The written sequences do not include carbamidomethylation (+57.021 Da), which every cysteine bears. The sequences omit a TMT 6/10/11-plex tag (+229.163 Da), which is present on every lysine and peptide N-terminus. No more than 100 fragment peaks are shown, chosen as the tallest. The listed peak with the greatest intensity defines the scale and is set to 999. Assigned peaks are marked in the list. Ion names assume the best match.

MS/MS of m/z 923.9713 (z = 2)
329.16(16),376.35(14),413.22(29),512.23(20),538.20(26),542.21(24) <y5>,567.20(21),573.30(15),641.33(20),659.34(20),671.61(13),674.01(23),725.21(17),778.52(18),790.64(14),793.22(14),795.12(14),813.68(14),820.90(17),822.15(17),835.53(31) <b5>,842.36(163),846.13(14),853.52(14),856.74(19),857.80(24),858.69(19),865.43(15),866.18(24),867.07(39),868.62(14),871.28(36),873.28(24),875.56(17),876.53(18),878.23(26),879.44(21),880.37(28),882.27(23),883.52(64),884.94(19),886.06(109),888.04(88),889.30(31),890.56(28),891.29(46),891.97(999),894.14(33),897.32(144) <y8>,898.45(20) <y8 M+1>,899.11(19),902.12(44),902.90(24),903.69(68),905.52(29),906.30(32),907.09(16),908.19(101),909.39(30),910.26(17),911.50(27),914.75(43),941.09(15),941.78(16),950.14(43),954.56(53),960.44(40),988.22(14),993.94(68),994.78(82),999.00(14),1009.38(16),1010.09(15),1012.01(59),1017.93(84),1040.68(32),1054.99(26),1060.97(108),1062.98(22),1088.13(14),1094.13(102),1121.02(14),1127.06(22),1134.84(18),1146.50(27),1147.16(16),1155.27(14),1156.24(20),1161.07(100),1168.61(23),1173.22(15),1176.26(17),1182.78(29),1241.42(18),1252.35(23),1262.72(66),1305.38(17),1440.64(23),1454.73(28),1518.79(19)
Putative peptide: LM(+15.99)GCQDILENVPGR
P(correct): 0.90
Other contenders: nothing close
Modified residues: oxidation on M2; Chemical formula: C74[13C]4H132N21[15N]O25S2; Calculated mass: 1845.9280 Da; Share of listed intensity explained: 5%; Backbone bonds with an ion: 3 of 13; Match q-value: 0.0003; Residues the ladder does not order: L1-Q5, I7-E9, N10-R14

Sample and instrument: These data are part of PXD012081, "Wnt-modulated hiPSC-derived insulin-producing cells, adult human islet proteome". The sample was prepared from Homo sapiens. The sample: run type: fraction series; material: hiPSC-derived pancreatic endocrine cells and adult pancreatic islets (mixed in TMT pool); extract: basic pH reversed-phase peptide fraction. Cleaved with trypsin. The instrument was Orbitrap Fusion, and the fragmentation method was CID. Low-resolution MS/MS; allow 0.5 m/z on fragment masses.